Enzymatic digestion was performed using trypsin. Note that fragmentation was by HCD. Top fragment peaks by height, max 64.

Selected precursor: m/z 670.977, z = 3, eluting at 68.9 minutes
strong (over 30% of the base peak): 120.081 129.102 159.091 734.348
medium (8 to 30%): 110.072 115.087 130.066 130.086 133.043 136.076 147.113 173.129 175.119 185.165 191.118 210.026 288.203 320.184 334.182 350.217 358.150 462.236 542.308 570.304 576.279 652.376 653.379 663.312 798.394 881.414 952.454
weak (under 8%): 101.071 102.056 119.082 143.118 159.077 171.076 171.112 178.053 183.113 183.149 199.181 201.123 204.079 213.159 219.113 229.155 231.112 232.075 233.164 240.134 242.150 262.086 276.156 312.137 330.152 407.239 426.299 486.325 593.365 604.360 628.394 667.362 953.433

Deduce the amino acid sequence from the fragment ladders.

The neutral mass calculated from the precursor m/z 670.977 and charge 3+ is 2009.909 Da.

y fragments, read from the C-terminus, starting with one water and one proton (19.018):
y1 147.113: +128.095 = K
y2 276.156: +129.043 = E
y3 462.236: +186.080 = W
y4 576.279: +114.043 = N
y5 663.312: +87.033 = S
y6 734.348: +71.036 = A
y7 881.414: +147.066 = F
y8 952.454: +71.040 = A
The last y ion falls 1058.46 short of MH+, which corresponds to a gap that this step does not resolve

Series: b; read from: N-terminus; start: a proton (1.007):
b2 213.159: +212.152 = possibly L/I + V
b3 350.217: +137.058 = H
b4 407.239: +57.022 = G
b5 570.304: +163.065 = Y
b6 667.362: +97.058 = P
b7 798.394: +131.032 = M

Between the cleavages of b 798.394 and y 952.454, by the precursor mass: 261.08 = possibly C(+57.02) + T, or M(+15.99) + N

The steps fix [212.152 Da]HGYPM[261.08 Da]AFASNWEK, where a mass stands for residues that they leave open.

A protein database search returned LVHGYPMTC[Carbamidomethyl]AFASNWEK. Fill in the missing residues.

212.152: LV, 212.152 by calculation
261.08: TC[Carbamidomethyl], 261.078 by calculation
Its calculated mass is 2009.913 Da, and the precursor gives 2009.909.

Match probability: 99%
Annotation:
102.056: immonium E
110.072: immonium H
120.081: immonium F
129.102: y1-H2O
130.066: y2-NH3++
130.086: y1-NH3
133.043: immonium C(cam)
136.076: immonium Y
147.113: y1
159.077: internal-AS
159.091: immonium W
185.165: a2
191.118: internal-AF-CO
204.079: internal-C[Carbamidomethyl]A-CO
213.159: b2
219.113: internal-AF
232.075: internal-C[Carbamidomethyl]A
262.086: internal-TC[Carbamidomethyl]
276.156: y2
312.137: internal-PMT-H2O
330.152: internal-PMT
334.182: b6++
350.217: b3
358.150: internal-HGY
407.239: b4
462.236: y3
542.308: a5
570.304: b5
576.279: y4
663.312: y5
667.362: b6
734.348: y6
798.394: b7
881.414: y7
952.454: y8